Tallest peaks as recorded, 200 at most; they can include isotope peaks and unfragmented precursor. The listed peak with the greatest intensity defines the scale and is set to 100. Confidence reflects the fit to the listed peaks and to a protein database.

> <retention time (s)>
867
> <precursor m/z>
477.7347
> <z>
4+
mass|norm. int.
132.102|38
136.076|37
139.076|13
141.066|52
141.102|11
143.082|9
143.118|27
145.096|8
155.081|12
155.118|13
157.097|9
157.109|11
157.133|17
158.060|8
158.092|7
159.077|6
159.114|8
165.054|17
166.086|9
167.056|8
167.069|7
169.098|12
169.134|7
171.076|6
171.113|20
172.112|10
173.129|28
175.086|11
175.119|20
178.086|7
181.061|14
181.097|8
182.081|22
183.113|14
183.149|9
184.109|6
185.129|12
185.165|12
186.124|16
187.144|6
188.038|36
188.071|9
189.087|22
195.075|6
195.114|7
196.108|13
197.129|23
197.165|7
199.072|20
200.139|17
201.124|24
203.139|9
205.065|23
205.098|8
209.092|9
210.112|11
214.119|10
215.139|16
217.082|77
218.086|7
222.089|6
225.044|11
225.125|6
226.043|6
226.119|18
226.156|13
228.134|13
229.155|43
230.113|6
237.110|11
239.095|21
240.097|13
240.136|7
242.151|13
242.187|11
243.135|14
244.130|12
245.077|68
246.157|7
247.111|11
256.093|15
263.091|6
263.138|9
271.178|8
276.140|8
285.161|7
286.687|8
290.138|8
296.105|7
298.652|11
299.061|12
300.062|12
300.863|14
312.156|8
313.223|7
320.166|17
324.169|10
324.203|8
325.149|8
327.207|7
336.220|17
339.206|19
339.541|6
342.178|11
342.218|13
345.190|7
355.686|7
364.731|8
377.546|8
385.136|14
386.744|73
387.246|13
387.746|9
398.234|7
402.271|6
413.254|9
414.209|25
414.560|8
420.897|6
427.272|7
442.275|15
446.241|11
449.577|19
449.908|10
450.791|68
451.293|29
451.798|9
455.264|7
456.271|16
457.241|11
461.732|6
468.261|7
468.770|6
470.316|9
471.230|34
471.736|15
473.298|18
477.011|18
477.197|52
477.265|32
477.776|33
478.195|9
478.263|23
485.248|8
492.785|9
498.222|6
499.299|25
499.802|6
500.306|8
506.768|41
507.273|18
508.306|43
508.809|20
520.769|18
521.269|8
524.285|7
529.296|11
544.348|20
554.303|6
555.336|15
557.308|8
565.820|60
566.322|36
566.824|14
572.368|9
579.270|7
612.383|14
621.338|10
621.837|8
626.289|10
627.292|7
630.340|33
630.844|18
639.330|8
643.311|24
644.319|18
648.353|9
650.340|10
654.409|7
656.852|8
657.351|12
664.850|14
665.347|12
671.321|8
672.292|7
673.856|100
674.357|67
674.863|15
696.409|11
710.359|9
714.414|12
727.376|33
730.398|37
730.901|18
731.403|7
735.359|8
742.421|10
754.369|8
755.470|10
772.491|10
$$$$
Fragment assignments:
b2-CH4SO: 141.066
y1-H2O: 157.109
y1-NH3: 158.092
y1: 175.119
b2: 205.065
y2: 246.157
b3-CH4SO: 256.093
y5^2+: 286.687
y8^3+: 300.863
y6^2+: 336.220
y9^3+: 339.206
y9^3+ 13C: 339.541
y10^3+: 377.546
b4-CH4SO: 385.136
y7^2+: 386.744
y7^2+ 13C: 387.246
y7^2+ 13C2: 387.746
y8-NH3^2+: 442.275
y12^3+: 449.577
y12^3+ 13C: 449.908
y8^2+: 450.791
y8^2+ 13C: 451.293
y8^2+ 13C2: 451.798
y4-NH3: 456.271
y4: 473.298
b5-CH4SO: 498.222
y9-H2O^2+: 499.299
y9-H2O^2+ 13C: 499.802
y9-H2O^2+ 13C2: 500.306
y9^2+: 508.306
y9^2+ 13C: 508.809
y5-NH3: 555.336
y10-NH3^2+: 557.308
y10^2+: 565.820
y10^2+ 13C: 566.322
y10^2+ 13C2: 566.824
y5: 572.368
y11-H2O^2+: 621.338
y11-H2O^2+ 13C: 621.837
y11^2+: 630.340
y11^2+ 13C: 630.844
y6-NH3: 654.409
y12-H2O^2+: 664.850
y12-H2O^2+ 13C: 665.347
y12^2+: 673.856
y12^2+ 13C: 674.357
y12^2+ 13C2: 674.863
y13^2+: 730.398
y13^2+ 13C: 730.901
y13^2+ 13C2: 731.403
Best candidate: GM[Oxidation]DELSEDDKTVVARAR
Assignment confidence: secure, 99%
PTMs: oxidation on M2 | Formula: C76H130N24O31S | Calculated mass: 1906.9055 Da | Error: +2.2 ppm | Share of listed intensity explained: 35% | Precursor neutral mass: 1906.910 Da | Peptide ends: one end was not made by the enzyme

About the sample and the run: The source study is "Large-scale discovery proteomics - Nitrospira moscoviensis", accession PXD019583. Source species: Nitrospira moscoviensis. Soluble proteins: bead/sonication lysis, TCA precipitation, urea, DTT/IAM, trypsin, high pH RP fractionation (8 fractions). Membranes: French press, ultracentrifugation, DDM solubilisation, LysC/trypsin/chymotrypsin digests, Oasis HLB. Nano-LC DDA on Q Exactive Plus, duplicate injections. The protease used was chymotrypsin.